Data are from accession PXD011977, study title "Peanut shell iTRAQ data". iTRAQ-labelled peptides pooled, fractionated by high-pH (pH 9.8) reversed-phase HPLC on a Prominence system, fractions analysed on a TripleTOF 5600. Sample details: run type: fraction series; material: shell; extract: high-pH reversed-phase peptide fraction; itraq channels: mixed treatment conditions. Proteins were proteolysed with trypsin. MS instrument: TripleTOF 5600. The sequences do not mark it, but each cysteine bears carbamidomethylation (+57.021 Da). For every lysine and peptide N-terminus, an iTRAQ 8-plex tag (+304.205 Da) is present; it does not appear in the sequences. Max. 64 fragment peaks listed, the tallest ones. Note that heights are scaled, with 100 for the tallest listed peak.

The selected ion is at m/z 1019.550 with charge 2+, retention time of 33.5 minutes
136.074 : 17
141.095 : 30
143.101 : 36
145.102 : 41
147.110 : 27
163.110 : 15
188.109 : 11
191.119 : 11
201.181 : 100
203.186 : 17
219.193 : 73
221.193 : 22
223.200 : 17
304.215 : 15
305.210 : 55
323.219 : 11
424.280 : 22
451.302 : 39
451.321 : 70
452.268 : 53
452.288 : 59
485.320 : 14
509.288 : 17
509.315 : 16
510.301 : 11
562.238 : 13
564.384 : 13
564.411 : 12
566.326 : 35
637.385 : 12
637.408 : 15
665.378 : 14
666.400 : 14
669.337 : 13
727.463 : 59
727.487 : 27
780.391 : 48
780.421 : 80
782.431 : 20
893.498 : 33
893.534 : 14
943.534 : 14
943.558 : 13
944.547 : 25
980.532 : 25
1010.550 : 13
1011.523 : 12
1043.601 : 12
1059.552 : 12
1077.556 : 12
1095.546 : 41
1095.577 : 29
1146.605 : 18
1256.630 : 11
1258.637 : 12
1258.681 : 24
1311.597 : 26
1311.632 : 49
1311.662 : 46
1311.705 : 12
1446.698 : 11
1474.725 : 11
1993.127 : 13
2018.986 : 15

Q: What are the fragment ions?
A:
y1+ +K: 451.321
y2+ +L: 564.411
y3+ +Y: 727.463
y5+ +TD: 943.534
y8+ +LSD: 1258.681
b1+ +F: 452.288
b3+ +GG: 566.326
b5+ +VD: 780.421
b6+ +L: 893.498
b7+ +S: 980.532
b8+ +D: 1095.577
b10+ +TD: 1311.632
b11+ +Y: 1474.725
b8-H2O+: 1077.556
a1+: 424.280
precursor-H2O++: 1010.550
imm(Y): 136.074

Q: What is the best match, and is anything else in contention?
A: FGGVDLSDTDYLK (0.99)

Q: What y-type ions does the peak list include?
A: y1, y2, y3, y5 and y8.

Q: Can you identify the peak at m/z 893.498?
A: You are looking at b6+ at m/z 893.498, which corresponds to the first 6 residues (FGGVDL), charge 1+.